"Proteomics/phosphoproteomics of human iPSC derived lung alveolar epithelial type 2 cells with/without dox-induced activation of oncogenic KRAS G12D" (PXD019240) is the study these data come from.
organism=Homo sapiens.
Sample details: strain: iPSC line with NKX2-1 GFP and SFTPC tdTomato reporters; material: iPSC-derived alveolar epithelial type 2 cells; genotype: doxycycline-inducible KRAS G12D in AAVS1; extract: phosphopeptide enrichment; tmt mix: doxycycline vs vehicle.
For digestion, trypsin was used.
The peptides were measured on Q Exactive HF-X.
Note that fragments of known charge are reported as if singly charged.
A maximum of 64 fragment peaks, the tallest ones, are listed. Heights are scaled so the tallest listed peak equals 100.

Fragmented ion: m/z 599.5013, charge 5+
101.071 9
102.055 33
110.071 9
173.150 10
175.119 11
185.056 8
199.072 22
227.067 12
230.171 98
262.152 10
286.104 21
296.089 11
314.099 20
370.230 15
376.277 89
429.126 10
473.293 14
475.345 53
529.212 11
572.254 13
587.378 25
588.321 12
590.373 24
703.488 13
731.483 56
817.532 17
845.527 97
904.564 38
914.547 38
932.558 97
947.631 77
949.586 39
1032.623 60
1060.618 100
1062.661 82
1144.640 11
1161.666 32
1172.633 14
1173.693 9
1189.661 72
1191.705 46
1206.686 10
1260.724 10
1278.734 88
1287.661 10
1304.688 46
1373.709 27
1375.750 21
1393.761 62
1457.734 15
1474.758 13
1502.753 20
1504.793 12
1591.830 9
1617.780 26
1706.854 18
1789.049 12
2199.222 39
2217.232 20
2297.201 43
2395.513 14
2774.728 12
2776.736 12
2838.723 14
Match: [TMT6plex]-SGK[TMT6plex]NSQEDS[Phospho]EDSEDK[TMT6plex]DVK[TMT6plex]
Confidence in the match: 65%
Other candidates: [TMT6plex]-SGK[TMT6plex]NSQEDSEDS[Phospho]EDK[TMT6plex]DVK[TMT6plex] (confidence 35%)
The doubt is over which residue is modified.
Protein: Nuclear ubiquitous casein and cyclin-dependent kinase substrate 1 (NUCKS1, Q9H1E3); Species: Homo sapiens; Measured neutral mass: 2992.470 Da
Ions assigned, taking the likeliest candidate: 101.071 -> Imm-Q, 102.055 -> Imm-E, 230.171 -> tag ion, 376.277 -> y1, 473.293 -> int. DK[TMT6plex], 475.345 -> y2, 588.321 -> int. DK[TMT6plex]D, 590.373 -> y3, 703.488 -> a3, 731.483 -> b3, 817.532 -> a4, 845.527 -> b4, 904.564 -> a5, 914.547 -> b5-H2O, 932.558 -> b5, 947.631 -> y4, 1032.623 -> a6, 1060.618 -> b6, 1062.661 -> y5, 1161.666 -> a7, 1172.633 -> b7-NH3, 1173.693 -> y6-H2O, 1189.661 -> b7, 1191.705 -> y6, 1260.724 -> y7-H2O, 1278.734 -> y7, 1287.661 -> b8-NH3, 1304.688 -> b8, 1373.709 -> b9-H3PO4, 1375.750 -> y8-H2O, 1393.761 -> y8, 1502.753 -> b10-H3PO4, 1504.793 -> y9-H2O, 1591.830 -> y10-H3PO4, 1617.780 -> b11-H3PO4, 1706.854 -> y11-H3PO4